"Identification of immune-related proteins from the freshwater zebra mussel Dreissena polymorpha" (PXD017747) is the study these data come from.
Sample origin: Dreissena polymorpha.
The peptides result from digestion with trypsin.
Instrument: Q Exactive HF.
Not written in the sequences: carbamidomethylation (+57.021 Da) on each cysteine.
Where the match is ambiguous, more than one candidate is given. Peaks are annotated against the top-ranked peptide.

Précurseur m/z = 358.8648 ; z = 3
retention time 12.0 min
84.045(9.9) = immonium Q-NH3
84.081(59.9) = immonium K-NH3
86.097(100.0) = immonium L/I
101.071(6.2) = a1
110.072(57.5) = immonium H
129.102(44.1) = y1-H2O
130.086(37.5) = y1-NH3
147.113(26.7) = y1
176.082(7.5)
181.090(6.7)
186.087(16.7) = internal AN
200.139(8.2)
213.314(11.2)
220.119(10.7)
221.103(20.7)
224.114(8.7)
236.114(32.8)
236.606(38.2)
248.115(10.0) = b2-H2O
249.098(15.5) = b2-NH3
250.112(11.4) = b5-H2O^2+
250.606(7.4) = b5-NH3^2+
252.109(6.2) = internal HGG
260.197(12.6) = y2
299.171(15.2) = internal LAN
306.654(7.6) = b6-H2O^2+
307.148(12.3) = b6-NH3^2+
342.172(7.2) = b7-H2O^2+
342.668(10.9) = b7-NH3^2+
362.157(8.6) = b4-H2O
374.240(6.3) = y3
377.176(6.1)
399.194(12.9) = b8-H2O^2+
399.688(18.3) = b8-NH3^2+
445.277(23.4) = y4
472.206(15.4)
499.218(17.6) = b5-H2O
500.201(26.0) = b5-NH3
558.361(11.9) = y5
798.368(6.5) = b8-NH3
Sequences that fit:
  QHGGHLANIK [99%]
Modifications: none
Theoretical neutral mass: 1073.5730 Da
Cleavages seen: 5 of 9
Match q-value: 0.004
Protein match: C-type lectin domain-containing protein (DPMN_160542, A0A9D4ENN9)
Neutral mass: 1073.573 Da
Order not shown by the fragments: Q1-H5